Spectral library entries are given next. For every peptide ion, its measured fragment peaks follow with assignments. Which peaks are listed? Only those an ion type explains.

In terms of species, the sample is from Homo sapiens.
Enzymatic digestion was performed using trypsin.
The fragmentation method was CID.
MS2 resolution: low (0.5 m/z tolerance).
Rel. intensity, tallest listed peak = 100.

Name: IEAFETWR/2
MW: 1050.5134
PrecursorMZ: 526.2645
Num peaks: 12
215.17 12 a2
243.18 31 b2
314.25 9 b3
462.28 11 y3
463.35 4 y3 isotope
517.37 85 precursor-H2O 2+
591.47 26 y4
738.36 17 y5
739.36 6 y5 isotope
809.47 100 y6
810.44 18 y6 isotope
938.47 7 y7
Confidence: 99%

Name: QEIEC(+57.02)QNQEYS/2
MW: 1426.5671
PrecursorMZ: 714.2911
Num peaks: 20
269.10 15 y2
371.21 13 b3
398.31 11 y3
500.23 39 b4
526.27 10 y4
622.22 20 y5-H2O
640.30 23 y5
660.32 17 b5
705.56 86 precursor-H2O 2+
768.34 9 y6
788.41 58 b6
789.39 15 b6 isotope
902.42 14 b7
928.40 33 y7
1030.51 28 b8
1031.49 8 b8 isotope
1057.40 20 y8
1142.54 8 b9-NH3
1159.49 100 b9
1160.54 26 b9 isotope
Confidence: 99%

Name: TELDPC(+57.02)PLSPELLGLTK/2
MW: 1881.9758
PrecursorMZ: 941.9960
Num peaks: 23
418.26 6 y4
459.25 12 b4
539.24 12 b5-NH3
713.02 100 y13 2+
716.32 18 b6
770.46 18 y14 2+
827.03 18 y15 2+
870.56 39 y8
871.57 6 y8 isotope
926.38 24 b8
927.49 6 b8 isotope
932.92 8 precursor-H2O 2+
957.61 33 y9
958.54 7 y9 isotope
1013.50 25 b9
1014.53 5 b9 isotope
1167.71 74 y11
1168.65 19 y11 isotope
1327.75 6 y12
1424.76 54 y13
1425.79 12 y13 isotope
1465.76 8 b13
1539.81 6 y14
Confidence: 99%